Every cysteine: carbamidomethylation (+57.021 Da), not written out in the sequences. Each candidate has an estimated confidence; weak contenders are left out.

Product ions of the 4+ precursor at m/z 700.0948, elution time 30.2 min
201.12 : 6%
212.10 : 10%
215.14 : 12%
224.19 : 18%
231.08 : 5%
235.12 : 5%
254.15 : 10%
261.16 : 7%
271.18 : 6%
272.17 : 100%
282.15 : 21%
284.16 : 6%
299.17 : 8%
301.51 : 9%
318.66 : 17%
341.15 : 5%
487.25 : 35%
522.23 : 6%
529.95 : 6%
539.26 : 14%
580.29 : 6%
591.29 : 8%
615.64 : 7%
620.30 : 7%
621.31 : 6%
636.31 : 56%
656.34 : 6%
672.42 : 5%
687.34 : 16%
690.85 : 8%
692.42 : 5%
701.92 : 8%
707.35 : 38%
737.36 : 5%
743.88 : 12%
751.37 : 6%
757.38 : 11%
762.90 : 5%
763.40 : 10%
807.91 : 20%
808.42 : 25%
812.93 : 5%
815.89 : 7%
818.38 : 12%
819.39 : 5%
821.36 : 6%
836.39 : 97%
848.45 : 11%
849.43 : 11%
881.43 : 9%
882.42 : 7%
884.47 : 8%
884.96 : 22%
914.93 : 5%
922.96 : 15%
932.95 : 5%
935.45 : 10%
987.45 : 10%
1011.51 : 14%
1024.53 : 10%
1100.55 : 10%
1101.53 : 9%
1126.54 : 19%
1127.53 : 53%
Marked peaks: b2 215.14, b3-H2O 284.16, y5++ 318.66, y4-NH3 522.23, y4 539.26, internal PHDIQ 591.29, b12-NH3++ 621.31, y5 636.31, b13++ 687.34, y6 707.35, b14++ 743.88, b15++ 807.91, b15++ M+1 808.42, y7-H2O 818.38, y7 836.39, b16++ 881.43, b17-H2O++ 922.96, y8 935.45, b10 1024.53
Suggested sequence: ITSAGLKESHPHDIQM[Oxidation]TVEAPNYSR (confidence 0.90)
Formula: C119H189N35O41S
Calculated monoisotopic mass: 2796.3501 Da
Precursor mass error: +0.0 ppm
Species: Streptomyces peucetius
Precursor neutral mass: 2796.350 Da

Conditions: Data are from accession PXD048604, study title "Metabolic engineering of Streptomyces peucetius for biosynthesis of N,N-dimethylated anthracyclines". Sample source (organism): Streptomyces peucetius subsp. caesius. Proteolysis was carried out with trypsin. The peptide ions were fragmented by HCD; the mass spectrometer was Q Exactive HF.